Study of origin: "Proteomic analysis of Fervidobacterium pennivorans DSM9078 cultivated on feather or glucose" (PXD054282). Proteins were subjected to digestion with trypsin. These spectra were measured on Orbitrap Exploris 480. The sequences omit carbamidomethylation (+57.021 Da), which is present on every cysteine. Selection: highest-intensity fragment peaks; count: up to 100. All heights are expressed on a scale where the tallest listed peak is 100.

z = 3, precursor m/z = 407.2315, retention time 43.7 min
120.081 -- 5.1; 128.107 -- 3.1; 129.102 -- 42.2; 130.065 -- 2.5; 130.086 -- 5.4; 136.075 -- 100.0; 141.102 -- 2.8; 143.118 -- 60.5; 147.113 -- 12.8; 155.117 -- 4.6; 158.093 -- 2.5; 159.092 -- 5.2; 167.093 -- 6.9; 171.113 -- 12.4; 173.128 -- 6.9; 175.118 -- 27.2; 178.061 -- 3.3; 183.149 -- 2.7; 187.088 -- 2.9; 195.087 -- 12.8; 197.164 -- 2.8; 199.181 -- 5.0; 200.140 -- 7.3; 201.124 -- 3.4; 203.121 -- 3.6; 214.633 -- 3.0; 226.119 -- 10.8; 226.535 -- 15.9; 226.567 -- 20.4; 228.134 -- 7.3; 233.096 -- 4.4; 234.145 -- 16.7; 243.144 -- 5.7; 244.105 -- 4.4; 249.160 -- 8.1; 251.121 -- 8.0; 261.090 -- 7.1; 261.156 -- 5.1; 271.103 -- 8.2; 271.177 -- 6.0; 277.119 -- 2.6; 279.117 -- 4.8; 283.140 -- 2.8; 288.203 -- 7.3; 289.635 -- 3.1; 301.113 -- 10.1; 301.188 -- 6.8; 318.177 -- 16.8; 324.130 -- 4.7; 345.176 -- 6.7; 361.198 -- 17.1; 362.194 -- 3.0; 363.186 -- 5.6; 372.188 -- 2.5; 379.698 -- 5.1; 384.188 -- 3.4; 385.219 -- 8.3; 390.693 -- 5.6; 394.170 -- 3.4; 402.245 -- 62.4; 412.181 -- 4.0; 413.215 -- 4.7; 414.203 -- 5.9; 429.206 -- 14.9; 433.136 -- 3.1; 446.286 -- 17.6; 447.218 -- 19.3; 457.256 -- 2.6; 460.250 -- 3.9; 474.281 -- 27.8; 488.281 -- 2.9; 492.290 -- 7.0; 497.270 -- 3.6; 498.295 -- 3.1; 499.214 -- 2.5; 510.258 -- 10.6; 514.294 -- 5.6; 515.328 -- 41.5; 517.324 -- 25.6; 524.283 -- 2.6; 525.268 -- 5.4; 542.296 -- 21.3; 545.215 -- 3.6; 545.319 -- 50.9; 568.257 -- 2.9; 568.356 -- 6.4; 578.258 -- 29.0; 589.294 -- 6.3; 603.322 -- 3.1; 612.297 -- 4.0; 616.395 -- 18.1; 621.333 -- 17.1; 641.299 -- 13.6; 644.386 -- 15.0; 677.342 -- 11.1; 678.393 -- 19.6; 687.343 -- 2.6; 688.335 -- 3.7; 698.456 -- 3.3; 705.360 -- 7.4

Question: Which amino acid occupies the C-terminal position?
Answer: Residue: arginine (R).

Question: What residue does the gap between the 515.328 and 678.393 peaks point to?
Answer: The spacing comes out at 163.065. That corresponds to tyrosine (Y), residue mass 163.063.

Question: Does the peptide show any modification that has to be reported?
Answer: No, nothing to report.

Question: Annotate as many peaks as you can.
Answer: 175.118 y1 | 288.203 y2 | 402.245 y3 | 515.328 y4 | 678.393 y5 | 243.144 b2 | 372.188 b3 | 429.206 b4 | 542.296 b5 | 705.360 b6 | 158.093 y1-NH3 | 271.177 y2-NH3 | 385.219 y3-NH3 | 226.119 b2-NH3 | 412.181 b4-NH3 | 524.283 b5-H2O | 525.268 b5-NH3 | 687.343 b6-H2O | 688.335 b6-NH3 | 514.294 a5 | 301.113 int(NEG) | 136.075 immonium Y

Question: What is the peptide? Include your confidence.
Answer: {"KNEGLYINIR": 0.99}

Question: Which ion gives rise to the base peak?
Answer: The m/z 136.075 peak is immonium Y, meaning the immonium ion of tyrosine.

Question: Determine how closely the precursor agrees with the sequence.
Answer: By calculation the m/z is 407.2313, which means an error of +0.5 ppm.

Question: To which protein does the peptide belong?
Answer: 8-amino-7-ketopelargonate synthase (Ferpe_1636, H9UDV1), residues 15 to 24.